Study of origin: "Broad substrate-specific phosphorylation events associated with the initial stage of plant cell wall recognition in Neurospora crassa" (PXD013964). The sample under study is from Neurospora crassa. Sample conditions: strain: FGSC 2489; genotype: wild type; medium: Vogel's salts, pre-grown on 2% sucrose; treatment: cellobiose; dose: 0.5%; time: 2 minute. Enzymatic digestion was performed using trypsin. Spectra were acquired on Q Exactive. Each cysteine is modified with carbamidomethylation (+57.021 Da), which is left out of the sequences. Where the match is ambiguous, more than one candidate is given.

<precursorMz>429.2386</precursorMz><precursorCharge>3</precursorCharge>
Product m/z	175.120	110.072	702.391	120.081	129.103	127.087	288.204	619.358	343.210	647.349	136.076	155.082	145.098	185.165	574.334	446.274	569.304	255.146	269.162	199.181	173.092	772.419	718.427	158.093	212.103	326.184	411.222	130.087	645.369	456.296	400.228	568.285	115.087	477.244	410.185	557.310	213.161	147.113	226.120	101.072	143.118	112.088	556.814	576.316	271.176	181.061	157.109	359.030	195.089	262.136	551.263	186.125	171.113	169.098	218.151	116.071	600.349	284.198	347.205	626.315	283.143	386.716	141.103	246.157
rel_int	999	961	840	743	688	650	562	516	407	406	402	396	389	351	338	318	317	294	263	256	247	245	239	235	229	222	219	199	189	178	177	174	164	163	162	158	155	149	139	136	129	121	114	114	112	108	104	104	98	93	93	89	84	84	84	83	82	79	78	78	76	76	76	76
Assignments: {"y1 +R": 175.120, "y2 +A": 246.157, "y3 +P": 343.210, "y4 +I": 456.296, "y5 +Y": 619.358, "y6 +V": 718.427, "b5": 568.285, "y1-H2O": 157.109, "y1-NH3": 158.093, "y3-NH3": 326.184, "b2-NH3": 226.120, "b5-NH3": 551.263, "immonium H": 110.072, "immonium R-NH3": 112.088, "immonium Y": 136.076}
Call: KNSTHVYIPAR (confident, 99%)
PTMs: none; Calculated mass: 1284.6939 Da; Precursor error: +0.1 ppm; Cleavages seen: 6 of 10; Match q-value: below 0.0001; Species: Neurospora crassa; Precursor neutral mass: 1284.694 Da